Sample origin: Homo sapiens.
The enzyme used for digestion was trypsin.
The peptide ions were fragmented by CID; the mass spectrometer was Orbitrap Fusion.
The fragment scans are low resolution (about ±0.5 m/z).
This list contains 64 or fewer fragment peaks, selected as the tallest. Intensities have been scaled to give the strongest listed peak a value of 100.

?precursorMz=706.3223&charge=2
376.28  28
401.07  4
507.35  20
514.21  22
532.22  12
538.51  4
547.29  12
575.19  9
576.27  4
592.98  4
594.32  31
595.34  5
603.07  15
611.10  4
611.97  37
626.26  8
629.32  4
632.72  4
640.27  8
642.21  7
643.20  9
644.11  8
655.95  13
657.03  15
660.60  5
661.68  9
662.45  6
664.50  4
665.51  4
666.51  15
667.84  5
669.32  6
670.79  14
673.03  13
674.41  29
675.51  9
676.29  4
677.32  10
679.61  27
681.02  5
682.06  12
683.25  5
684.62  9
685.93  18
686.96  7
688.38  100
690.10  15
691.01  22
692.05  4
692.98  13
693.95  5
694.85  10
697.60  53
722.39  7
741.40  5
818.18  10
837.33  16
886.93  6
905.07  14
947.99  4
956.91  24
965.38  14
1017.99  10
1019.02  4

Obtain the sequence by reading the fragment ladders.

The neutral mass calculated from the precursor m/z 706.3223 and charge 2+ is 1410.630 Da.

y ions, from the C-terminus, starting at water plus a proton (19.018):
y1 376.28: +357.26 = K(+229.16)
y2 507.35: +131.07 = M
y3 594.32: +86.97 = S
y4 722.39: +128.07 = Q
y5 837.33: +114.94 = D
y6 965.38: +128.05 = Q
MH+ minus the last y ion: 446.26 = an open gap

b-ion ladder, read starting at the N-terminus, from a single proton (1.007):
b? 575.19: +574.18 = an open gap
b? 690.10: +114.91 = D
b? 818.18: +128.08 = Q
b? 905.07: +86.89 = S
Remainder from the last b ion to MH+ minus water: 488.56 = a gap that could be K(+229.16) + M

Together the steps give [446.26 Da]QDQSMK(+229.16), with each open stretch written as its mass.

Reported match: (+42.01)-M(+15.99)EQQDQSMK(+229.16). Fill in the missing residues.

- (+42.01)-M(+15.99)EQ: calculated 446.147, observed 446.26
Total: 1410.632 Da calculated, 1410.630 Da from the precursor.

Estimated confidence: near certain, 99%
Matched peaks: 697.60 parent-H2O 2+; 611.97 y8 2+; 594.32 y3; 376.28 y1; 507.35 y2; 837.33 y5; 690.10 b5; 905.07 b7; 965.38 y6; 673.03 b5-NH3; 547.29 y7 2+; 818.18 b6; 575.19 b4; 722.39 y4; 595.34 y3 isotope